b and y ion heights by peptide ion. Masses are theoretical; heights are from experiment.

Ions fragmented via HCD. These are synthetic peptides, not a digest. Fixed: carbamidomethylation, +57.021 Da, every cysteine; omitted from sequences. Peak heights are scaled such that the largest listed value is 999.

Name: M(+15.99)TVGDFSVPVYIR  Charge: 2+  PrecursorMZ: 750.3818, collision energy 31
175.119	158	y1
249.090	645	b2
288.203	56	y2
348.159	245	b3
405.180	21	b4
451.266	93	y3
520.207	47	b5
550.335	28	y4
647.388	999	y5
746.456	180	y6
833.488	390	y7
980.556	476	y8
1095.583	218	y9
1152.605	959	y10
1251.673	348	y11
1352.721	68	y12

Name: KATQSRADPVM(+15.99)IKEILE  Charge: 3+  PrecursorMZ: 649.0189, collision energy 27
148.060	170	y1
200.139	54	b2
261.145	227	y2
301.187	10	b3
336.693	12	b6^2+
374.229	15	y3
429.725	999	b8^2+
478.251	26	b9^2+
503.271	20	y4
527.786	94	b10^2+
544.307	68	y9^2+
601.303	133	b11^2+
631.366	38	y5
637.339	37	y11^2+
657.845	145	b12^2+
715.390	17	y12^2+
721.893	81	b13^2+
744.450	38	y6
758.906	16	y13^2+
786.414	159	b14^2+
822.935	20	y14^2+
842.956	187	b15^2+
858.443	83	b8
873.459	137	y15^2+
891.486	49	y7
899.498	77	b16^2+
908.977	180	y16^2+
1054.564	17	b10
1087.607	120	y9

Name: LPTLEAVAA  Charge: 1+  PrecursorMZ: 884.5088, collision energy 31
312.192	749	b3
425.276	164	b4
554.318	604	b5
625.356	999	b6
724.424	434	b7

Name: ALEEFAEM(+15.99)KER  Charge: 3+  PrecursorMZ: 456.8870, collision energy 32
175.119	860	y1
185.128	822	b2
290.150	158	y4^2+
304.162	315	y2
314.171	107	b3
354.671	127	y5^2+
390.189	525	y6^2+
432.257	307	y3
463.724	999	y7^2+
528.245	407	y8^2+
533.250	28	b9^2+
579.292	517	y4
592.766	761	y9^2+
649.308	120	y10^2+
708.334	626	y5
779.372	685	y6
926.440	456	y7
1055.483	74	y8

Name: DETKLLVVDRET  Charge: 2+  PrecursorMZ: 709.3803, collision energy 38
120.066	29	y1
245.077	683	b2
249.108	12	y2
346.124	184	b3
405.209	555	y3
474.219	63	b4
520.236	156	y4
536.822	48	y9^2+
587.304	273	b5
619.305	408	y5
649.851	8	b11^2+
651.867	4	y11^2+
700.388	69	b6
718.373	678	y6
799.456	12	b7
831.457	999	y7
898.524	5	b8
944.541	796	y8
1072.636	127	y9
1173.684	45	y10

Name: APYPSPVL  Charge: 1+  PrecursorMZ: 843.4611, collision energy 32
132.102	1	y1
169.097	170	b2
231.170	40	y2
328.223	999	y3
332.160	198	b3
415.255	165	y4
429.213	97	b4
512.308	838	y5
516.245	196	b5
613.298	12	b6
675.371	153	y6
712.366	85	b7
772.424	59	y7

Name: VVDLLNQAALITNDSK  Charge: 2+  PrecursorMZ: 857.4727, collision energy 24
147.113	21	y1
199.144	129	b2
234.145	74	y2
314.171	438	b3
349.172	77	y3
427.255	388	b4
463.215	159	y4
540.339	257	b5
564.262	771	y5
587.807	27	y11^2+
644.349	24	y12^2+
654.382	111	b6
677.346	389	y6
700.891	66	y13^2+
758.404	49	y14^2+
782.441	145	b7
790.430	351	y7
807.938	23	y15^2+
853.478	139	b8
861.468	522	y8
924.515	147	b9
932.505	601	y9
1037.599	151	b10
1060.563	326	y10
1150.683	119	b11
1174.606	999	y11
1251.731	22	b12
1287.690	402	y12
1365.774	7	b13
1400.774	67	y13
1515.801	180	y14

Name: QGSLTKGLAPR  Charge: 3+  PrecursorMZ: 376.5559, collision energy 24
136.589	29	y2^2+
172.108	32	y3^2+
175.119	104	y1
186.087	24	b2
228.650	14	y4^2+
257.161	11	y5^2+
272.172	432	y2
273.119	9	b3
321.208	213	y6^2+
336.687	7	b7^2+
343.209	531	y3
371.732	458	y7^2+
386.203	5	b4
428.274	143	y8^2+
456.293	161	y4
471.790	198	y9^2+
500.301	224	y10^2+
513.314	999	y5
641.409	116	y6
672.367	6	b7
742.457	70	y7

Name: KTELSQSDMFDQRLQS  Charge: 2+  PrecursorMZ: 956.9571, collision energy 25
230.150	101	b2
234.108	64	y2
359.193	128	b3
472.277	230	b4
503.294	92	y4
559.309	133	b5
631.352	999	y5
687.367	116	b6
746.379	200	y6
774.399	101	b7
783.865	167	b13^2+
840.406	378	b14^2+
889.426	321	b8
892.910	130	y15^2+
893.448	257	y7
904.436	914	b15^2+
1020.467	67	b9
1024.488	399	y8
1139.515	146	y9
1167.535	61	b10
1226.547	260	y10
1282.562	334	b11
1354.606	83	y11
1441.638	112	y12

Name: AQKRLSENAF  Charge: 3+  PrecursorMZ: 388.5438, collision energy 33
166.086	999	y1
200.103	163	b2
237.123	61	y2
342.711	50	b6^2+
407.233	84	b7^2+
464.254	185	b8^2+
484.299	64	b4
499.773	53	b9^2+
813.458	115	b7
927.501	120	b8

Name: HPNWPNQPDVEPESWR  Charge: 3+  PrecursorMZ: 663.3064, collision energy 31
175.119	164	y1
235.119	159	b2
316.651	70	b5^2+
337.666	222	y5^2+
373.672	168	b6^2+
437.701	51	b7^2+
448.230	182	y3
535.241	397	b4
557.762	306	y9^2+
674.326	999	y5
746.337	215	b6
803.368	288	y6
874.395	319	b7
902.437	248	y7
1017.464	160	y8
1114.516	794	y9

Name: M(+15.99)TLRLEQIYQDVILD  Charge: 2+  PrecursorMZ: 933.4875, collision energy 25
247.129	77	y2
249.090	11	b2
360.213	54	y3
362.174	3	b3
444.734	15	b7^2+
459.281	9	y4
501.276	60	b8^2+
518.276	11	b4
574.308	7	y5
582.808	82	b9^2+
631.360	15	b5
646.837	136	b10^2+
702.367	18	y6
704.350	999	b11^2+
753.885	395	b12^2+
760.402	52	b6
810.427	111	b13^2+
865.430	19	y7
866.969	22	b14^2+
888.461	81	b7
1001.545	291	b8
1164.608	133	b9
1292.667	45	b10
1407.694	53	b11
1506.762	90	b12
1619.846	24	b13

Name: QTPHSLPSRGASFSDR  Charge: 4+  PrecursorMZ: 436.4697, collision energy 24
175.119	64	y1
189.093	12	y3^2+
230.114	11	b2
232.616	11	b4^2+
262.627	14	y4^2+
276.132	12	b5^2+
290.146	28	y2
332.674	3	b6^2+
360.512	122	y10^3+
377.178	165	y3
398.207	3	y11^3+
427.218	5	y12^3+
464.225	3	b4
472.904	71	y13^3+
491.739	52	y9^2+
505.255	154	y14^3+
524.246	34	y4
538.938	37	y15^3+
540.265	999	y10^2+
551.257	16	b5
596.807	59	y11^2+
610.313	4	b12^2+
611.278	10	y5
640.323	175	y12^2+
708.853	27	y13^2+
739.337	4	y7